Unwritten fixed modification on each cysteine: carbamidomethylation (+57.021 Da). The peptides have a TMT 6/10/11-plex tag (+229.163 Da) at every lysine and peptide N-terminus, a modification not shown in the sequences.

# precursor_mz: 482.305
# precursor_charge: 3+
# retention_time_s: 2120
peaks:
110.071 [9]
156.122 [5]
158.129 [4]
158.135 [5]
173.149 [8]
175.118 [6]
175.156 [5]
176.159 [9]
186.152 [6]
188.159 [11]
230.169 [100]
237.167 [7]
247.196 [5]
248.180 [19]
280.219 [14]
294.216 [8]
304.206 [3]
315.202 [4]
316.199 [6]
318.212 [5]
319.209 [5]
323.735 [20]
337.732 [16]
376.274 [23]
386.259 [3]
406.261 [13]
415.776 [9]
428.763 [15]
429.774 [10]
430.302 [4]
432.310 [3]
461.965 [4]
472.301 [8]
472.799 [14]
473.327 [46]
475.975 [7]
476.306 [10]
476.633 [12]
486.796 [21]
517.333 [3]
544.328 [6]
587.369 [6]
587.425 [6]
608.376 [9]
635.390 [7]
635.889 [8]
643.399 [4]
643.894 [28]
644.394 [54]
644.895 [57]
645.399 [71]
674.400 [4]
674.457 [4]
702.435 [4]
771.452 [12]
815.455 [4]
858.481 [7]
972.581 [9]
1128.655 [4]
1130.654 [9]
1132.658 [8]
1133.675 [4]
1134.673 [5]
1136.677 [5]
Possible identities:
1) KSPSNPK (confident, 99%)
Mods: only the fixed ones | Protein: Transcriptional regulator QRICH1 (Qrich1, Q3UA37) | Protein positions: 657-663 | Protein's organism: Mus musculus | Observed mass: 1443.893 Da
Annotated peaks:
y1 376.27
y2 473.33
y2(2+) 237.17
y3 587.37
y4 674.40
y5 771.45
y6 858.48
b1 587.43
b1(2+) 294.22
b2 674.46
b2(2+) 337.73
b3(2+) 386.26
b4(2+) 429.77
b5 972.58
b5(2+) 486.80
prec-H2O(3+) 476.31
prec-NH3(3+) 476.63
cleaved tag 230.17

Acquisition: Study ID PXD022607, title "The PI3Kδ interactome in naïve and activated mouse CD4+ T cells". The sample comes from Mus musculus. Conditions of this sample: material: CD4+ T cell blasts; extract: streptavidin affinity purification; mixed: p110δ-AviTag vs control pull-down, unstimulated vs TCR-stimulated. Digestion was done with trypsin. Precursors were fragmented using HCD; instrument: Q Exactive Plus.